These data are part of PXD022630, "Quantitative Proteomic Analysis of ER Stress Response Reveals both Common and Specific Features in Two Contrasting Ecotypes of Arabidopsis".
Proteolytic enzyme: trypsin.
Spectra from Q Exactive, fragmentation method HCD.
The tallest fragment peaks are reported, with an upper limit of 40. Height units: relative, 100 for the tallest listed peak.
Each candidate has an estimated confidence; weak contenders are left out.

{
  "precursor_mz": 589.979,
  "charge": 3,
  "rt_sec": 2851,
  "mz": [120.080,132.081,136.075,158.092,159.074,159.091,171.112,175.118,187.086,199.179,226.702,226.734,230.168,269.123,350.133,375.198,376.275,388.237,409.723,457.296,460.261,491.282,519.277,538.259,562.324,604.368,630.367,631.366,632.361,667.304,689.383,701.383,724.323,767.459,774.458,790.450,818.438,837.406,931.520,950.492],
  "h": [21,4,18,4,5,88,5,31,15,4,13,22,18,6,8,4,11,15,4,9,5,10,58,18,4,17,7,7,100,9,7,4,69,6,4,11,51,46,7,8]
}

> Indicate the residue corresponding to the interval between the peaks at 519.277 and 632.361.
The separation is 113.084, consistent with leucine or isoleucine (L/I) at residue mass 113.084.

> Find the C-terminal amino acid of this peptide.
Arginine (R).

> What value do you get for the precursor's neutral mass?
1766.915 Da [(m/z − 1.00728) × 3].

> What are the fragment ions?
175.12 y1 +R, 375.20 y3 +AE, 538.26 y4 +Y, 667.30 y5 +E, 724.32 y6 +G, 837.41 y7 +I, 950.49 y8 +I, 388.24 b2 +[TMT6plex]-AS, 519.28 b3 +M, 632.36 b4 +I, 818.44 b5 +W, 931.52 b6 +I, 158.09 y1-NH3, 491.28 a3, 604.37 a4, 790.45 a5, 171.11 internal-IG, 350.13 internal-GEY, 136.08 immonium Y, 159.09 immonium W, 230.17 tag ion

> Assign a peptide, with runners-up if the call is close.
[TMT6plex]-ASMIWIIGEYAER (confidence 99%)

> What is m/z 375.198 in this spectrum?
The peak at m/z 375.198 is the ion y3, which here means the last 3 residues (AER), charge 1+.

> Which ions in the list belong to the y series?
y1, y3, y4, y5, y6, y7 and y8.

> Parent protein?
Beta-adaptin-like protein B (BETAB-AD, Q9SUS3), residues 446 to 458; number of other genes with the same peptide: 5.

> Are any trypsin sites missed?
It has none.